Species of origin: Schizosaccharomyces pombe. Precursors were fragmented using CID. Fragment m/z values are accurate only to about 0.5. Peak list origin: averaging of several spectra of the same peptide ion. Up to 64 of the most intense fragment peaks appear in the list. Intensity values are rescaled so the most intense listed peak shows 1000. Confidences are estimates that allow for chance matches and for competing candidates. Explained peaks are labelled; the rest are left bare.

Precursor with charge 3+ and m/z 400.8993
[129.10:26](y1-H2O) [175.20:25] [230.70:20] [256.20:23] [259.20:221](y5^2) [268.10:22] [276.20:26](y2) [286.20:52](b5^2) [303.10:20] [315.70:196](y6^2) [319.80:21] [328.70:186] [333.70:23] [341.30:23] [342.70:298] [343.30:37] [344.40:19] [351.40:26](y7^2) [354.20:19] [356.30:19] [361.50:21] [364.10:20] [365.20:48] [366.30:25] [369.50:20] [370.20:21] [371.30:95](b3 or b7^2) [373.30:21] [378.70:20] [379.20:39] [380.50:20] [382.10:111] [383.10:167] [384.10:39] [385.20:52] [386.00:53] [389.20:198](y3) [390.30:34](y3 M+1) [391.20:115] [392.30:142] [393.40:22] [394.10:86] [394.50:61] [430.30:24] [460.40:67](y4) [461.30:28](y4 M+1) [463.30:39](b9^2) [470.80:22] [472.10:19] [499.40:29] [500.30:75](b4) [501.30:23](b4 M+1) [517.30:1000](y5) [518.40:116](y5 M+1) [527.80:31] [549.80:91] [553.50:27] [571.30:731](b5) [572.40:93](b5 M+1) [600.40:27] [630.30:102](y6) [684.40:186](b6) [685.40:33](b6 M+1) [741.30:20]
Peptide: KLEEAIGAIEK
Reliability: confident
Formula: C53H93N13O18
Monoisotopic mass: 1199.6762 Da
Matched intensity: 61%
Bond coverage: 6 of 10
Source protein: Eukaryotic translation initiation factor 2 subunit alpha (tif211, P56286)
Location: 244-254
Organism: Schizosaccharomyces pombe
Order not fixed by the main ion series: K1-E4, E10-K11